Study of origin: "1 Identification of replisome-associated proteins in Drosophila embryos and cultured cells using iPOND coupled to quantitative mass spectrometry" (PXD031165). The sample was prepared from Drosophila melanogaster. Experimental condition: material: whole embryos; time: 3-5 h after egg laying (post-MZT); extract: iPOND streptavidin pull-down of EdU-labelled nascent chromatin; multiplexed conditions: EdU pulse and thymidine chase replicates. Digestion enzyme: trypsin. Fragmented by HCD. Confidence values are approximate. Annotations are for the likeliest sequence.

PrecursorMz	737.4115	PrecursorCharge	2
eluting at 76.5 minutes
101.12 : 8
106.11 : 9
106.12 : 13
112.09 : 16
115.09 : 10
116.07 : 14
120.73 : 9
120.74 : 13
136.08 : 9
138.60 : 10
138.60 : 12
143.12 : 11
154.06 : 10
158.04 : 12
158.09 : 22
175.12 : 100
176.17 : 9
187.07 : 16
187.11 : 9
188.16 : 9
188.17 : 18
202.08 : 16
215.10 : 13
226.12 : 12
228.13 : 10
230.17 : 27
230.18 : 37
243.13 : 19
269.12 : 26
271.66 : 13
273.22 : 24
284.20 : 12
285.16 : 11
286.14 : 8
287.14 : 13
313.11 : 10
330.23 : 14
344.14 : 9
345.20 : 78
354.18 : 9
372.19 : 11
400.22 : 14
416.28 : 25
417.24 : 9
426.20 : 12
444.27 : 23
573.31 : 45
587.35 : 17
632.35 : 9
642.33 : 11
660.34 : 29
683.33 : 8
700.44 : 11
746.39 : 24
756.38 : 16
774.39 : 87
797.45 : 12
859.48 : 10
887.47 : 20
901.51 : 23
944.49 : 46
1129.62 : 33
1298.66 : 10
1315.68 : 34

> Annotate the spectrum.
R-NH3 immonium (112.09), y(1)-NH3 (158.09), y(1) (175.12), internal SN (202.08), internal NL (228.13), whole tag (230.17), internal LE (243.13), internal LGL (284.20), internal NLG (285.16), y(2)-NH3 (287.14), b(1) (345.20), internal SNLG (372.19), y(3)-NH3 (400.22), a(2) (416.28), y(3) (417.24), b(2) (444.27), b(3) (573.31), y(5) (587.35), a(4) (632.35), b(4)-H2O (642.33), b(4) (660.34), y(6) (700.44), a(5) (746.39), b(5)-H2O (756.38), b(5) (774.39), y(7)-NH3 (797.45), a(6) (859.48), b(6) (887.47), y(8) (901.51), b(7) (944.49), y(10) (1129.62)

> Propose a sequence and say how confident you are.
* [+229.1629]-DVESNLGLLER - confident

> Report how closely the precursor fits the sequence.
We calculate m/z 737.4092, so the error is +3.2 ppm.

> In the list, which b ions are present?
b1, b2, b3, b4, b5, b6 and b7.

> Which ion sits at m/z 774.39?
The signal at m/z 774.39 corresponds to b(5), namely the first 5 residues (DVESN), charge 1+.

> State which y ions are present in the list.
y1, y3, y5, y6, y8 and y10.